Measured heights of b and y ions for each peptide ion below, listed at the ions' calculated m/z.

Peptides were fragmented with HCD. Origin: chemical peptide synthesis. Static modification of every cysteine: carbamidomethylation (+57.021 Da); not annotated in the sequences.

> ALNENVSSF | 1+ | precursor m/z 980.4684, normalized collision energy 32
166.0863 12 y1
185.1284 48 b2
253.1183 14 y2
299.1714 94 b3
340.1503 11 y3
428.2140 72 b4
542.2569 68 b5
553.2617 19 y5
641.3253 100 b6
682.3043 1 y6
728.3574 8 b7
815.3893 2 b8

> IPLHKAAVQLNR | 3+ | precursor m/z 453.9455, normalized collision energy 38
175.1190 75 y1
211.1441 39 b2
289.1619 20 y2
402.2459 58 y3
450.2747 17 y8²⁺
518.8041 100 y9²⁺
530.3045 83 y4
575.3462 15 y10²⁺
623.8726 33 y11²⁺
629.3729 36 y5
700.4100 32 y6
771.4471 94 y7
899.5421 81 y8

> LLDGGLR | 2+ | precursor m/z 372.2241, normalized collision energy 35
175.1190 100 y1
227.1754 17 b2
259.1401 4 y5²⁺
288.2030 21 y2
402.2459 42 y4
517.2729 72 y5
630.3569 22 y6

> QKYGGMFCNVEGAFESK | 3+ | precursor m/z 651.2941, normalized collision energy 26
147.1128 3 y1
234.1448 15 y2
363.1874 5 y3
486.7069 3 b8²⁺
510.2558 20 y4
543.7284 15 b9²⁺
570.7531 15 y10²⁺
581.2930 3 y5
638.3144 68 y6
657.7839 3 b11²⁺
665.3076 5 b6
767.3570 100 y7
795.3474 15 b14²⁺
812.3760 5 b7
848.3607 4 y15²⁺
866.4254 24 y8
980.4683 30 y9
1086.4496 5 b9

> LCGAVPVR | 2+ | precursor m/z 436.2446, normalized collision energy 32
175.1190 8 y1
235.6579 1 y4²⁺
274.1220 9 b2
274.1874 1 y2
331.1435 4 b3
371.2401 29 y3
379.7025 9 y7²⁺
402.1806 2 b4
470.3085 11 y4
501.2490 1 b5
541.3456 12 y5
598.3671 100 y6
758.3978 27 y7

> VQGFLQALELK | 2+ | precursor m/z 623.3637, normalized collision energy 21
147.1128 4 y1
228.1343 78 b2
260.1969 8 y2
285.1557 10 b3
389.2395 9 y3
407.7553 1 y7²⁺
432.2242 9 b4
481.2895 1 y8²⁺
502.3235 5 y4
509.8002 1 y9²⁺
545.3082 5 b5
573.3607 9 y5
573.8295 27 y10²⁺
673.3668 3 b6
701.4192 13 y6
744.4039 2 b7
814.5033 19 y7
857.4880 4 b8
961.5717 7 y8
986.5306 4 b9
1018.5931 100 y9
1099.6146 2 b10
1146.6517 1 y10

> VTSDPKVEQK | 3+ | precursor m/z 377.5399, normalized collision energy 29
147.1128 23 y1
201.1234 26 b2
275.1714 20 y2
364.7187 100 y6²⁺
404.2140 6 y3
503.2824 27 y4
516.2720 10 y9²⁺
631.3774 17 y5
728.4301 32 y6

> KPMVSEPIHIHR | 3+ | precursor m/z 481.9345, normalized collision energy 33
175.1190 100 y1
213.1346 2 y3²⁺
226.1550 16 b2
281.6641 78 y4²⁺
312.1779 58 y2
338.2061 4 y5²⁺
357.1955 5 b3
385.1993 3 b7²⁺
386.7325 61 y6²⁺
425.2619 79 y3
451.2538 4 y7²⁺
456.2639 9 b4
494.7698 29 y8²⁺
510.2708 8 b9²⁺
543.2960 3 b5
562.3209 96 y4
609.8242 29 y10²⁺
635.3423 2 b11²⁺
658.3506 52 y11²⁺
672.3385 44 b6
675.4049 11 y5
769.3913 6 b7
772.4576 78 y6
882.4753 11 b8
901.5002 11 y7
988.5323 45 y8
1087.6007 22 y9
1218.6412 5 y10

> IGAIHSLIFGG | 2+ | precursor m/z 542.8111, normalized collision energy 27
133.0608 40 y2
171.1128 4 b2
242.1499 2 b3
280.1292 61 y3
290.1661 1 b6²⁺
346.7081 4 b7²⁺
355.2340 1 b4
393.2133 3 y4
403.2502 4 b8²⁺
476.7844 4 b9²⁺
492.2929 6 b5
505.2951 3 b10²⁺
579.3250 9 b6
593.3293 1 y6
692.4090 48 b7
730.3882 3 y7
805.4930 100 b8
843.4723 1 y8
914.5094 3 y9
952.5615 30 b9
971.5309 9 y10
1009.5829 1 b10

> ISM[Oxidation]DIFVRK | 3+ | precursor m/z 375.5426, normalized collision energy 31
147.1128 13 y1
201.1234 19 b2
275.1790 5 y4²⁺
303.2139 17 y2
331.7210 8 y5²⁺
348.1588 3 b3
389.2345 8 y6²⁺
402.2823 31 y3
462.7522 11 y7²⁺
463.1857 11 b4
506.2682 33 y8²⁺
549.3508 100 y4
662.4348 44 y5
777.4617 92 y6

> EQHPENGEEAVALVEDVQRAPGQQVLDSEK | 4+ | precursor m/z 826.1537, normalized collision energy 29
147.1128 7 y1
363.1874 13 y3
395.1674 3 b3
461.1885 6 b8²⁺
478.2144 6 y4
525.7098 23 b9²⁺
550.7828 11 y10²⁺
561.2283 49 b10²⁺
591.2985 11 y5
610.7626 27 b11²⁺
621.2627 4 b5
646.2811 31 b12²⁺
664.3519 12 y12²⁺
690.3668 7 y6
702.8231 13 b13²⁺
728.3812 23 y13²⁺
752.3574 3 b14²⁺
777.9153 24 y14²⁺
792.3271 3 b7
835.4288 46 y15²⁺
837.4293 3 y23³⁺
899.9501 100 y16²⁺
949.4843 87 y17²⁺
980.4758 4 b27³⁺
1003.5055 5 y9
1006.0264 63 y18²⁺
1041.5449 68 y19²⁺
1050.4124 12 b9
1066.0061 3 b19²⁺
1091.0791 11 y20²⁺
1100.5582 24 y10
1121.4495 36 b10
1126.5977 5 y21²⁺
1171.5953 5 y11
1191.1190 4 y22²⁺
1220.5178 10 b11
1291.5549 16 b12
1306.6204 3 b24²⁺
1404.6390 4 b13
1405.6937 2 y26²⁺

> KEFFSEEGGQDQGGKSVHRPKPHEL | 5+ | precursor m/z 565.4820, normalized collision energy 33
132.1019 2 y1
258.1448 10 b2
261.1445 3 y2
320.1605 2 b5²⁺
384.6818 1 b6²⁺
398.2034 3 y3
405.2133 21 b3
438.7561 1 y7²⁺
449.2031 1 b7²⁺
462.2651 1 y12³⁺
481.2723 5 y13³⁺
495.2562 9 y4
507.2856 4 y8²⁺
523.9584 10 y14³⁺
552.2817 30 b4
556.8198 2 y9²⁺
562.3008 26 y15³⁺
600.3358 11 y10²⁺
604.9870 11 y16³⁺
623.9941 24 y17³⁺
639.3137 20 b5
643.0013 100 y18³⁺
664.3833 2 y11²⁺
686.0155 27 y19³⁺
692.8940 7 y12²⁺
720.4039 6 y6
721.4048 32 y13²⁺
729.0297 5 y20³⁺
734.3505 2 b20³⁺
758.0403 2 y21³⁺
768.3563 24 b6
785.4341 11 y14²⁺
842.9475 16 y15²⁺
897.3989 2 b7
906.9768 1 y16²⁺
935.4875 2 y17²⁺
963.9983 1 y18²⁺
1013.5639 1 y8

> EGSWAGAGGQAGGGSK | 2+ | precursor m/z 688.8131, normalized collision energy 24
147.1128 1 y1
187.0713 1 b2
234.1448 1 y2
274.1034 5 b3
291.1663 2 y3
348.1878 3 y4
405.2092 10 y5
459.2254 4 y12²⁺
460.1827 7 b4
476.2463 8 y6
531.2198 16 b5
552.2651 13 y13²⁺
588.2413 3 b6
595.7811 4 y14²⁺
604.3049 2 y7
624.2918 2 y15²⁺
659.2784 5 b7
661.3264 12 y8
716.2998 2 b8
718.3478 50 y9
773.3213 1 b9
789.3849 18 y10
846.4064 100 y11
901.3799 1 b10
917.4435 41 y12
972.4170 1 b11
1103.5228 4 y13
1143.4813 1 b14
1190.5549 1 y14